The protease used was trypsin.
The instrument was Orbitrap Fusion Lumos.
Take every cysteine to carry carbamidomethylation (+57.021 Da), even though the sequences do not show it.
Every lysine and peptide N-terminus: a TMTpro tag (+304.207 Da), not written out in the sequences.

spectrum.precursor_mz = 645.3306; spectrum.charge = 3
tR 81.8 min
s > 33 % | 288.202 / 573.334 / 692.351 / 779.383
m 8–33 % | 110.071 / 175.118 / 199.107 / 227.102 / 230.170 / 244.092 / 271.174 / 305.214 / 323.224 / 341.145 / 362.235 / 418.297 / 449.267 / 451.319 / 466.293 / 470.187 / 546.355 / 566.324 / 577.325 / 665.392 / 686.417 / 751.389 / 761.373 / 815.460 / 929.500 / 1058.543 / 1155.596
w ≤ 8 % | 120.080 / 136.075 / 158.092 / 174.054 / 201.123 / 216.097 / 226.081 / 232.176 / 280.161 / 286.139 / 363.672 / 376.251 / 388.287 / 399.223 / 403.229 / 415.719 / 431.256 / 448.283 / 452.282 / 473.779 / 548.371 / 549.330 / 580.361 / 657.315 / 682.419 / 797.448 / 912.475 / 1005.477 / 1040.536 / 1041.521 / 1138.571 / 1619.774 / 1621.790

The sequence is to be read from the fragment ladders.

The 3+ precursor ion, m/z 645.3306, has neutral mass 1932.970 Da.

The y ladder begins at 19.018 (water plus a proton) and is read from the C-terminus:
y1 175.118: +156.100 = R
y2 288.202: +113.084 = L/I
y3 403.229: +115.027 = D
y5 573.334: +170.105 = tentatively A + V, or G + L/I, order unknown
y6 686.417: +113.083 = L/I
y7 815.460: +129.043 = E
y8 929.500: +114.040 = N
y9 1058.543: +129.043 = E
y10 1155.596: +97.053 = P
Step from the last y ion to MH+: 778.38 = a gap (residues unknown)

b ladder as read from the N-terminus, with a proton (1.007) as the base:
b1 362.235: +361.228 = G with the terminal +304.21
b2 449.267: +87.032 = S
b3 577.325: +128.058 = Q
b4 692.351: +115.026 = D
b5 779.383: +87.032 = S
b7 1005.477: +226.094 = tentatively E + P, order unknown

These singly charged ions give only part of the sequence: GSQDSPENEL(170.105 Da)DLR. Read L as L or I.

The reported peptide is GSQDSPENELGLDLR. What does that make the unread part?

170.105 = GL (calculated 170.106)
Calculated mass 1932.971 Da; observed 1932.970 Da.

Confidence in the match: high
What each peak is: 158.092 (y1-NH3), 175.118 (y1), 199.107 (internal PE-CO), 216.097 (internal SQ), 227.102 (internal PE), 244.092 (internal QD), 271.174 (y2-NH3), 286.139 (internal GLD), 288.202 (y2), 305.214 (tag ion), 341.145 (internal PEN), 362.235 (b1), 399.223 (internal LGLD), 403.229 (y3), 431.256 (b2-H2O), 449.267 (b2), 470.187 (internal PENE), 549.330 (a3), 573.334 (y5), 577.325 (b3), 686.417 (y6), 692.351 (b4), 751.389 (a5), 761.373 (b5-H2O), 779.383 (b5), 797.448 (y7-H2O), 815.460 (y7), 912.475 (y8-NH3), 929.500 (y8), 1005.477 (b7), 1040.536 (y9-H2O), 1041.521 (y9-NH3), 1058.543 (y9), 1138.571 (y10-NH3), 1155.596 (y10)